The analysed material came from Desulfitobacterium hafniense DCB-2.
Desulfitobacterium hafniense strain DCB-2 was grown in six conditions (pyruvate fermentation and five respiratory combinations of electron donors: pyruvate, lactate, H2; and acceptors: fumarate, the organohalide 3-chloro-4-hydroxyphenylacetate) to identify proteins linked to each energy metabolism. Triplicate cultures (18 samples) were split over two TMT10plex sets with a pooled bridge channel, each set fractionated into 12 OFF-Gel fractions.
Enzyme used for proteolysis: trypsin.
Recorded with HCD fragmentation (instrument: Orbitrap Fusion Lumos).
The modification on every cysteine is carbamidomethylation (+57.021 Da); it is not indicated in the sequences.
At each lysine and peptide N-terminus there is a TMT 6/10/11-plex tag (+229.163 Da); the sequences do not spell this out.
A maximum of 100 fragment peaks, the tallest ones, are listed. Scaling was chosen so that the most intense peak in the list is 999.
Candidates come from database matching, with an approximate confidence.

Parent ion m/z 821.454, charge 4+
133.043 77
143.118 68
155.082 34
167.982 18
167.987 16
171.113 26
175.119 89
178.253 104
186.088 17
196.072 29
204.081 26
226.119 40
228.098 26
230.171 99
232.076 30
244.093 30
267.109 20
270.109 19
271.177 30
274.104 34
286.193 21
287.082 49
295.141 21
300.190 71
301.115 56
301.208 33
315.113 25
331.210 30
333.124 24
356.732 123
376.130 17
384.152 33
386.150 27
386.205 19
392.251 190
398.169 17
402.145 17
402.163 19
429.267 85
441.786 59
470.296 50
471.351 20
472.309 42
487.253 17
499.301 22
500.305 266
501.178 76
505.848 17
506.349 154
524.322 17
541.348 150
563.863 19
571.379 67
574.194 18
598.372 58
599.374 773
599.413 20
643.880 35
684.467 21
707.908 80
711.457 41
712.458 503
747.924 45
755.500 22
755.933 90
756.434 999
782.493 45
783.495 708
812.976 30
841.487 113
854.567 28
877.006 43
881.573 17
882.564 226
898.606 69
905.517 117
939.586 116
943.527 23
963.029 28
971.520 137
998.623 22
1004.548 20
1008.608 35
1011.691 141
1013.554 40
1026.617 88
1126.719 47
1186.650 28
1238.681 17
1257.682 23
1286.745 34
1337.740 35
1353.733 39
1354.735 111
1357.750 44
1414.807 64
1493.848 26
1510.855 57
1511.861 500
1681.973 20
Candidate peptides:
1) AQAVIAVGSCATDGAGIPGACDIKPIGVR: 0.99
Mods: only the fixed ones
Molecular formula: C135[13C]8H242N38[15N]2O43S2
Calculated monoisotopic mass: 3281.7630 Da
Explained intensity: 80%
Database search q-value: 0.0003
Source protein: Hydrogenase (NiFe) small subunit HydA (Dhaf_2743, B8FWF7)
Order taken from the database: G19-A20, P25-I26, G27-V28
Ions assigned: y12^2 at 756.434; b4 at 599.374; b6 at 783.495; b5 at 712.458; y12 at 1511.861; b3 at 500.305; b7 at 882.564; y7^2 at 506.349; y5 at 541.348; y7 at 1011.691; y16^2 at 905.517; b8 at 939.586; y14^2 at 841.487; cleaved tag at 230.171; y1 at 175.119; b9 at 1026.617; b2 at 429.267; y11^2 at 707.908; immonium C(cam) at 133.043; int. PGACD at 501.178; y6 at 898.606; int. AV-CO at 143.118; a4 at 571.379; y11 at 1414.807; int. DGAG at 301.115; y8 at 1126.719; y12-NH3^2 at 747.924; y15^2 at 877.006; a3 at 472.309; int. PGA at 226.119; y18^2 at 1013.554; y9^2 at 643.880; b9-H2O at 1008.608; y9 at 1286.745; int. PG at 155.082; int. TDG at 274.104; b1 at 301.208; y3 at 331.210; y5^2 at 271.177; int. DGA at 244.093; y13^2 at 812.976; int. CA at 232.076; y17^2 at 963.029; a7 at 854.567; b10 at 1186.650; int. PGAC at 386.150; y12-H2O at 1493.848; int. AV at 171.113; int. CA-CO at 204.081; int. CAT-H2O at 315.113; int. CAT at 333.124; b11 at 1257.682; a6 at 755.500; a9 at 998.623; a5 at 684.467; y14 at 1681.973; y18-H2O^2 at 1004.548; int. IK at 471.351; y8^2 at 563.863; int. GAG at 186.088; int. GSCA at 376.130; y5-NH3 at 524.322; y6-NH3 at 881.573